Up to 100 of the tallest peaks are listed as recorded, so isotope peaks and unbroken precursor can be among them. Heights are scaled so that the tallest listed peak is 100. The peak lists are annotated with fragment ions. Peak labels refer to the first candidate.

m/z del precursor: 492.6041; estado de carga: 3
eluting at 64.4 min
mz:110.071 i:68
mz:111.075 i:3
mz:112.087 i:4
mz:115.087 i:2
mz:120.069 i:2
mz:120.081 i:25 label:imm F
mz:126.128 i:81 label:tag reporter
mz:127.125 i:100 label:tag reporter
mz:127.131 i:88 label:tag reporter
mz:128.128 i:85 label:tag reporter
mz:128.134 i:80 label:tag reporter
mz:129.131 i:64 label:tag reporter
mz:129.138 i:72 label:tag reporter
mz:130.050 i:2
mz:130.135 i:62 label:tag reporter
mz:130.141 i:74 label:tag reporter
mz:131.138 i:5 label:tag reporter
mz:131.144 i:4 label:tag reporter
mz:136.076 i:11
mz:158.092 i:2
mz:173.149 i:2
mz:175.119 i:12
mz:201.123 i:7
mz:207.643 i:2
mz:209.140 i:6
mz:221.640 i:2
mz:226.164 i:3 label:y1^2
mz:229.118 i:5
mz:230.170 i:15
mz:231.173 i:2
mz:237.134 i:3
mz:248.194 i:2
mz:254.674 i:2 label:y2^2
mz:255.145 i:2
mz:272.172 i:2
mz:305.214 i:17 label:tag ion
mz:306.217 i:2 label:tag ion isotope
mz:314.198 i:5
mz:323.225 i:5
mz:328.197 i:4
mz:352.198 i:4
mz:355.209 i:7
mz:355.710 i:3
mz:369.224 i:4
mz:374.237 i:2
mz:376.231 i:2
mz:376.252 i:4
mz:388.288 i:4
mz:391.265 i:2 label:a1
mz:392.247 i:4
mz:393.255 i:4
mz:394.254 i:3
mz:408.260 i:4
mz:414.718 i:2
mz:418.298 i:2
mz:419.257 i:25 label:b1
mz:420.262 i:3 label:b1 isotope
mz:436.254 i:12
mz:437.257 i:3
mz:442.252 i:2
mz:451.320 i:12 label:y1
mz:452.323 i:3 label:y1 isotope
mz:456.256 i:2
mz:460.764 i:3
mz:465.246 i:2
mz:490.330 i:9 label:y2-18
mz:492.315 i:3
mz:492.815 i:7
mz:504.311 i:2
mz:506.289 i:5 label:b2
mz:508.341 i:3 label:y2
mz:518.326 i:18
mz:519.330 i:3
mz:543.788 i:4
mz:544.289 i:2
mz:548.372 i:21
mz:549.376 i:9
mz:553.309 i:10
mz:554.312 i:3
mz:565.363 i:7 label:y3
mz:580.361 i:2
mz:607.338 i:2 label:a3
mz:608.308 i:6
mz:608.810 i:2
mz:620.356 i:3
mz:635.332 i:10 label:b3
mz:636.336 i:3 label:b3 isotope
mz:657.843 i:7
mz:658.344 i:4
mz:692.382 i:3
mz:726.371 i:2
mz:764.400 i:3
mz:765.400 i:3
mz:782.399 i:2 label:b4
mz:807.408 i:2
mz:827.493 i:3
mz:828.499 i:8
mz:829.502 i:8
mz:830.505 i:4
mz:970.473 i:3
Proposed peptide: (tmtpro)-NSEFEGGK(tmtpro) [99%]
Mods: a TMTpro tag on the N-terminus and a TMTpro tag on K8; Monoisotopic mass: 1474.7913 Da; Error: -0.6 ppm; Backbone bonds with an ion: 7 of 7; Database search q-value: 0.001; Taxon: Homo sapiens

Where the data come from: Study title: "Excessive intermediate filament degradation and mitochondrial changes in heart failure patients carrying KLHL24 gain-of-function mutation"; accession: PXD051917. In terms of species, the sample is from Homo sapiens. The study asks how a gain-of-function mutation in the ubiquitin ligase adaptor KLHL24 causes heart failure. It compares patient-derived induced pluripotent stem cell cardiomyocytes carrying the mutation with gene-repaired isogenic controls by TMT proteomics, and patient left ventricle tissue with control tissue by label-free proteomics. Proteins were cut into peptides with trypsin. Fragmentation: HCD; instrument: Orbitrap Exploris 480.